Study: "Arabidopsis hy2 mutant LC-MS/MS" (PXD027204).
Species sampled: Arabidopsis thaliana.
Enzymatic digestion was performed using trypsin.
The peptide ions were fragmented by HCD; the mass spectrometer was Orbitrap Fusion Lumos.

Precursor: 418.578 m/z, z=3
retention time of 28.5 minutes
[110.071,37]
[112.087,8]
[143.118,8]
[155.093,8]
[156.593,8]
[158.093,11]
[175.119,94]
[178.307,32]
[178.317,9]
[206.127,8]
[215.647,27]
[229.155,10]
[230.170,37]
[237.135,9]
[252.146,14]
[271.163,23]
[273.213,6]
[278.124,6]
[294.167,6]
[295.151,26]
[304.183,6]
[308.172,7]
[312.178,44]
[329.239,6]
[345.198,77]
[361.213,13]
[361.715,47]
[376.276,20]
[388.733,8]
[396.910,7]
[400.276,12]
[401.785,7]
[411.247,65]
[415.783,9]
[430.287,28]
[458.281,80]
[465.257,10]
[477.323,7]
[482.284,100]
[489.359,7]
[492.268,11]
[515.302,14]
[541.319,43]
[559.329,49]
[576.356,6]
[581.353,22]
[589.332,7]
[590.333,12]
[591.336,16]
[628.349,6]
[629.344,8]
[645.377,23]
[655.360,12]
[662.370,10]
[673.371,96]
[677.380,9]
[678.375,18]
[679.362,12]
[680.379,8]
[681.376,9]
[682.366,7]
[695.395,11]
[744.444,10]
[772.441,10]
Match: (tmt)-DITNVAVHR
Chance of being right: 99%
Not ruled out: none in contention
PTMs: a TMT 6/10/11-plex tag on the N-terminus; Formula: C51[13C]4H93N16[15N]O16; Calculated mass: 1252.7091 Da; Explained intensity: 69%; Bonds covered: 8 of 8; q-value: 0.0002; Measured neutral mass: 1252.712 Da; Residues the ladder does not order: none
Marked peaks:
[110.071,37] <imm. H>
[112.087,8] <imm. R-NH3>
[143.118,8] <?>
[155.093,8] <?>
[156.593,8] <y2++>
[158.093,11] <y1-NH3>
[175.119,94] <y1>
[178.307,32] <?>
[178.317,9] <?>
[206.127,8] <y3++>
[215.647,27] <?>
[229.155,10] <?>
[230.170,37] <cleaved tag>
[237.135,9] <internal VH>
[252.146,14] <?>
[271.163,23] <?>
[273.213,6] <?>
[278.124,6] <?>
[294.167,6] <y2-H2O>
[295.151,26] <y2-NH3>
[304.183,6] <?>
[308.172,7] <internal AVH>
[312.178,44] <y2>
[329.239,6] <?>
[345.198,77] <b1>
[361.213,13] <?>
[361.715,47] <?>
[376.276,20] <?>
[388.733,8] <?>
[396.910,7] <?>
[400.276,12] <?>
[401.785,7] <?>
[411.247,65] <y3>
[415.783,9] <?>
[430.287,28] <a2>
[458.281,80] <b2>
[465.257,10] <y4-NH3>
[477.323,7] <?>
[482.284,100] <y4>
[489.359,7] <?>
[492.268,11] <?>
[515.302,14] <?>
[541.319,43] <b3-H2O>
[559.329,49] <b3>
[576.356,6] <?>
[581.353,22] <y5>
[589.332,7] <?>
[590.333,12] <?>
[591.336,16] <?>
[628.349,6] <?>
[629.344,8] <?>
[645.377,23] <a4>
[655.360,12] <b4-H2O>
[662.370,10] <?>
[673.371,96] <b4>
[677.380,9] <?>
[678.375,18] <y6-NH3>
[679.362,12] <?>
[680.379,8] <?>
[681.376,9] <?>
[682.366,7] <?>
[695.395,11] <y6>
[744.444,10] <a5>
[772.441,10] <b5>